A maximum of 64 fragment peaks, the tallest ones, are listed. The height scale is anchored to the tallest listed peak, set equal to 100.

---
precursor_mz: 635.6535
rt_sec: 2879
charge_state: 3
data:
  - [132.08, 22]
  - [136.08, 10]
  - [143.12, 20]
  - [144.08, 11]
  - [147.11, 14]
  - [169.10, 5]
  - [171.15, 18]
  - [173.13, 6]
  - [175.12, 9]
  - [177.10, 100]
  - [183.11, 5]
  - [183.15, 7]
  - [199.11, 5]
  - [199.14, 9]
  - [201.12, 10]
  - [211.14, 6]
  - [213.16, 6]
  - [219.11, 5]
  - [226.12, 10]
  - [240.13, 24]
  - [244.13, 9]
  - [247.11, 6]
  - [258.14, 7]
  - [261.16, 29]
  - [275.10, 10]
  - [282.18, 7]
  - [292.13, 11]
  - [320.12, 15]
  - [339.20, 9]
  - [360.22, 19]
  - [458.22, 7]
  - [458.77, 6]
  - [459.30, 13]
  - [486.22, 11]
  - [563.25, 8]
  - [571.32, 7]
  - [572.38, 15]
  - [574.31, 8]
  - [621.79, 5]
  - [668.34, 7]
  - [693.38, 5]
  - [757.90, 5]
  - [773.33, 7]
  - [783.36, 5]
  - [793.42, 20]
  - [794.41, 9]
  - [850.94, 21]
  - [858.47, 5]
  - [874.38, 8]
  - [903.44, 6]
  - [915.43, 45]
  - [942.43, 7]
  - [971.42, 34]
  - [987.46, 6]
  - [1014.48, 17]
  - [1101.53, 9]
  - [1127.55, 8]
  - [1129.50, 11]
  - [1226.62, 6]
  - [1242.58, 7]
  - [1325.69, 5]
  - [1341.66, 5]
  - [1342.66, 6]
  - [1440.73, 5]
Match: (cam)-FDAERPVDC(cam)SVIVVNK
P(correct): 0.85
Also possible: none in contention
PTMs: carbamidomethylation on the N-terminus and carbamidomethylation on C9 | Intensity explained: 37% | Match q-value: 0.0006 | Protein match: Nuclear receptor coactivator 5 (NCOA5, Q9HCD5) | Protein's organism: Homo sapiens | Order not shown by the fragments: R5-D8, C9-V11
Fragment assignments:
mz,ion
147.11,y1
261.16,y2
360.22,y3
459.30,y4
572.38,y5
693.38,y12²⁺
757.90,y13²⁺
793.42,y14²⁺
850.94,y15²⁺
320.12,b2
987.46,b8
244.13,y2-NH3
177.10,a1
292.13,a2

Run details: This one is from Homo sapiens. Experimental condition: strain: THP-1; material: nuclear lysate; treatment: anti-QKI5 immunoprecipitation. Digestion protease: trypsin. Acquired on Q Exactive with HCD.